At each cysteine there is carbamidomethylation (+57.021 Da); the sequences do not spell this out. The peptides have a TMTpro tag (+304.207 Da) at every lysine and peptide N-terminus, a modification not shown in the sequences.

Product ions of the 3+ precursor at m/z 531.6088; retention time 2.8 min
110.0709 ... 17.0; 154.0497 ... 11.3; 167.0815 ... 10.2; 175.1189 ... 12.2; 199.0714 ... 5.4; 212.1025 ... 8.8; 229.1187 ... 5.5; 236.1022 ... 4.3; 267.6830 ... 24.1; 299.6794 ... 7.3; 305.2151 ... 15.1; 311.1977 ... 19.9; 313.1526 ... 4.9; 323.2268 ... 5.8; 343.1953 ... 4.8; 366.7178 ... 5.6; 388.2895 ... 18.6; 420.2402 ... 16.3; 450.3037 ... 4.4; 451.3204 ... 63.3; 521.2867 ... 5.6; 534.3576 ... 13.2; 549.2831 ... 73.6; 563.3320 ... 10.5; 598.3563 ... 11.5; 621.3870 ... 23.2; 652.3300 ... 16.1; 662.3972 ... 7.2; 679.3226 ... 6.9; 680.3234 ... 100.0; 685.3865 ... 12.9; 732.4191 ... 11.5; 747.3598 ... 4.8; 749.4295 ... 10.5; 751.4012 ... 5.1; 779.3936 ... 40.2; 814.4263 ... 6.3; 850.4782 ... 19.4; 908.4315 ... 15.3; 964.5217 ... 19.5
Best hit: DEMVESM(ox)K (prob. 0.99)
Mods: oxidation on M7
Formula: C54[13C]14H115N11[15N]4O23S2
Calculated mass: 1591.8083 Da
Precursor mass error: -2.3 ppm
Share of listed intensity explained: 71%
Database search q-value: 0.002
Organism: Homo sapiens
Precursor neutral mass: 1591.805 Da
Termini: one end was not made by the enzyme
Stretches of unproven order: none
Annotation:
110.0709 ... 17.0 <unassigned>; 154.0497 ... 11.3 <unassigned>; 167.0815 ... 10.2 <unassigned>; 175.1189 ... 12.2 <unassigned>; 199.0714 ... 5.4 <unassigned>; 212.1025 ... 8.8 <unassigned>; 229.1187 ... 5.5 <int. VE>; 236.1022 ... 4.3 <unassigned>; 267.6830 ... 24.1 <y2-CH4SO++>; 299.6794 ... 7.3 <y2++>; 305.2151 ... 15.1 <whole tag>; 311.1977 ... 19.9 <y3-CH4SO++>; 313.1526 ... 4.9 <unassigned>; 323.2268 ... 5.8 <unassigned>; 343.1953 ... 4.8 <y3++>; 366.7178 ... 5.6 <unassigned>; 388.2895 ... 18.6 <unassigned>; 420.2402 ... 16.3 <b1+>; 450.3037 ... 4.4 <unassigned>; 451.3204 ... 63.3 <y1+>; 521.2867 ... 5.6 <a2+>; 534.3576 ... 13.2 <y2-CH4SO+>; 549.2831 ... 73.6 <b2+>; 563.3320 ... 10.5 <unassigned>; 598.3563 ... 11.5 <y2+>; 621.3870 ... 23.2 <y3-CH4SO+>; 652.3300 ... 16.1 <a3+>; 662.3972 ... 7.2 <unassigned>; 679.3226 ... 6.9 <unassigned>; 680.3234 ... 100.0 <b3+>; 685.3865 ... 12.9 <y3+>; 732.4191 ... 11.5 <unassigned>; 747.3598 ... 4.8 <unassigned>; 749.4295 ... 10.5 <unassigned>; 751.4012 ... 5.1 <a4+>; 779.3936 ... 40.2 <b4+>; 814.4263 ... 6.3 <y4+>; 850.4782 ... 19.4 <unassigned>; 908.4315 ... 15.3 <b5+>; 964.5217 ... 19.5 <unassigned>

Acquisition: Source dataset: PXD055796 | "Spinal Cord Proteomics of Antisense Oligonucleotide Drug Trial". Sample: Homo sapiens. Recorded for this sample: run type: fraction series; material: spinal cord tissue; extract: high-pH reversed-phase peptide fraction; fraction: 54. Protease: trypsin. How were the spectra acquired? On Orbitrap Astral, using HCD.